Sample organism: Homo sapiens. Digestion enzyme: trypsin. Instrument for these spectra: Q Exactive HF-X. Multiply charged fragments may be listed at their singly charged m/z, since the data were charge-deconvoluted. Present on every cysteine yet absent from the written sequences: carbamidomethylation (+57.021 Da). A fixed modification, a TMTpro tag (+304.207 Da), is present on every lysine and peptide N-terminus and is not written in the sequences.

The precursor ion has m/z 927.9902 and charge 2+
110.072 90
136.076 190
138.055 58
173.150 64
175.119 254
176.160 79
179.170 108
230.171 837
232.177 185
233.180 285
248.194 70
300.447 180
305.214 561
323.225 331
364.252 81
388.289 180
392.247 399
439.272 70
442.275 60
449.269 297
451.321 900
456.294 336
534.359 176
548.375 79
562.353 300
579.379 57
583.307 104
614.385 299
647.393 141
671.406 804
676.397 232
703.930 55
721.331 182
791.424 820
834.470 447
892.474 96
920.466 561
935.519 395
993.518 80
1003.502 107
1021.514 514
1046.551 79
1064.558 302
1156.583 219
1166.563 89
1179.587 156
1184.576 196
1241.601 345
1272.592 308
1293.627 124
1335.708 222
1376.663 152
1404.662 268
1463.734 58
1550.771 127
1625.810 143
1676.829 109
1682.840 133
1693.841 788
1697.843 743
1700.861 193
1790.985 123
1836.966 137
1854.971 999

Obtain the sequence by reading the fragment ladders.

The precursor sits at m/z 927.9902 with charge 2+, so the neutral mass is 1853.966 Da.

y ions in order from the C-terminus, measured from water plus a proton (19.018):
y1 451.321: +432.303 = K(+304.21)
y2 614.385: +163.064 = Y
y3 671.406: +57.021 = G
y4 834.470: +163.064 = Y
y5 935.519: +101.049 = T
y6 1064.558: +129.039 = E
y7 1179.587: +115.029 = D
y8 1293.627: +114.040 = N
y10 1463.734: +170.107 = possibly A + V, or G + L/I
Taking the last y ion from MH+ leaves 391.24 = S with the terminal +304.21

The b ladder begins at 1.007 (a proton) and is read from the N-terminus:
b1 392.247: +391.240 = S with the terminal +304.21
b2 449.269: +57.022 = G
b3 562.353: +113.084 = L/I
b4 676.397: +114.044 = N
b5 791.424: +115.027 = D
b6 920.466: +129.042 = E
b7 1021.514: +101.048 = T
b8 1184.576: +163.062 = Y
b9 1241.601: +57.025 = G
b10 1404.662: +163.061 = Y
What remains between the final b ion and the whole peptide (MH+, less water)? 432.30 = K(+304.21)

Answer: the peptide is SGLNDETYGYK, with calculated mass 1853.966 Da. Note that the steps do not separate L from I.

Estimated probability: 99%
Peak identities:
136.076: Imm-Y
305.214: cleaved tag
364.252: a1
392.247: b1
449.269: b2
451.321: y1
534.359: a3
562.353: b3
614.385: y2
671.406: y3
676.397: b4
791.424: b5
834.470: y4
892.474: a6
920.466: b6
935.519: y5
993.518: a7
1003.502: b7-H2O
1021.514: b7
1046.551: y6-H2O
1064.558: y6
1156.583: a8
1166.563: b8-H2O
1179.587: y7
1184.576: b8
1241.601: b9
1293.627: y8
1376.663: a10
1404.662: b10
1463.734: y10
1854.971: precursor